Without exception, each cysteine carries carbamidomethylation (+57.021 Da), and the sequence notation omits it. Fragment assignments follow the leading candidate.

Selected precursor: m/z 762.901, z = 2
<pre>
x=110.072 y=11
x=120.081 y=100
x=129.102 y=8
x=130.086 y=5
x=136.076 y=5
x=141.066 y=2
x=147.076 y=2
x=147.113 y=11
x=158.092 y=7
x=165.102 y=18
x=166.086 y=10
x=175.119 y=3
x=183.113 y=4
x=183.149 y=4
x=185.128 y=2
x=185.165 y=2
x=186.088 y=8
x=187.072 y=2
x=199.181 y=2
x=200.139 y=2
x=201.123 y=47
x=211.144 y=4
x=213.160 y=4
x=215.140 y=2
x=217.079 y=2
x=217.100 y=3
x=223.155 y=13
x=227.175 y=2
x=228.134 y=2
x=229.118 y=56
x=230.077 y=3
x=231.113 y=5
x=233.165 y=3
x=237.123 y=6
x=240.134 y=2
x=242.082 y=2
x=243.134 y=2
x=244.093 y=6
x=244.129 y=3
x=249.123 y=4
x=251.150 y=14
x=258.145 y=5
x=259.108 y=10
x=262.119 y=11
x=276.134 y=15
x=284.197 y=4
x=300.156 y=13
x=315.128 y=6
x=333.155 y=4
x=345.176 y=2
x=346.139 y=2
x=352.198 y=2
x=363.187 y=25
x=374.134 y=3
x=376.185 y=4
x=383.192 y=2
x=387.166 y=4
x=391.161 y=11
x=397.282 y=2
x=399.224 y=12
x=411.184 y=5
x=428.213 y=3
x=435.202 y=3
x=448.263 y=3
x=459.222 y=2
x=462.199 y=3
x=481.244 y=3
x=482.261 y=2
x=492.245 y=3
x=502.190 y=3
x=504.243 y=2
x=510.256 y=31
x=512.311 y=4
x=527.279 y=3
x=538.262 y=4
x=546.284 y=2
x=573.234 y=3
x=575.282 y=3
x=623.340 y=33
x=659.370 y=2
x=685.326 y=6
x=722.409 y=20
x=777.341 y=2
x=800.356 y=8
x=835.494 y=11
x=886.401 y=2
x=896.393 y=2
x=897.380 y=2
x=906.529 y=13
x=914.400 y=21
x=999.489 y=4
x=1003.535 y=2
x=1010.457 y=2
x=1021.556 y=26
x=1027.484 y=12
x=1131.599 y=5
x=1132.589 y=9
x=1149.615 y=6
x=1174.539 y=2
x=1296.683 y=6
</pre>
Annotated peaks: 147.113 y1 +K; 363.187 y3 +SE; 510.256 y4 +F; 623.340 y5 +L; 722.409 y6 +V; 835.494 y7 +L; 906.529 y8 +A; 1021.556 y9 +D; 1149.615 y10 +Q; 1296.683 y11 +F; 229.118 b2 +VE; 376.185 b3 +F; 504.243 b4 +Q; 129.102 y1-H2O; 130.086 y1-NH3; 258.145 y2-H2O; 345.176 y3-H2O; 492.245 y4-H2O; 1131.599 y10-H2O; 1132.589 y10-NH3; 201.123 a2; 185.128 internal-AL; 185.165 internal-LV-CO; 187.072 internal-DA; 213.160 internal-LV; 244.093 internal-QD; 276.134 internal-FQ; 284.197 internal-ALV; 300.156 internal-DAL; 315.128 internal-QDA; 391.161 internal-FQD; 397.282 internal-ALVL; 399.224 internal-DALV; 428.213 internal-QDAL; 462.199 internal-FQDA; 120.081 imm(F)
Ranked matches:
  VEFQDALVLFSEK [confident, 99%]
Formula: C71H109N15O22 | Matched intensity: 64% | Bonds covered: 10 of 12 | Measured neutral mass: 1523.787 Da | Residues whose order the peaks leave open: V1-E2, S11-E12

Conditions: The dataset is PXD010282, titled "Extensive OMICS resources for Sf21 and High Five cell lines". Species listed for the study: Spodoptera frugiperda and Trichoplusia ni. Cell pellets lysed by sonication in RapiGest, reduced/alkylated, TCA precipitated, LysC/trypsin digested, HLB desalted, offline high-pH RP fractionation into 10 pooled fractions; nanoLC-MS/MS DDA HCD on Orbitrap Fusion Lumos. Experimental condition: strain: Sf21; material: cells; extract: tryptic peptides, high pH reversed-phase prefractionated; method: MaxQuant Andromeda peak list, HCD FTMS. Protease: trypsin. Fragment peaks have been charge-reduced to 1+ wherever their charge could be determined.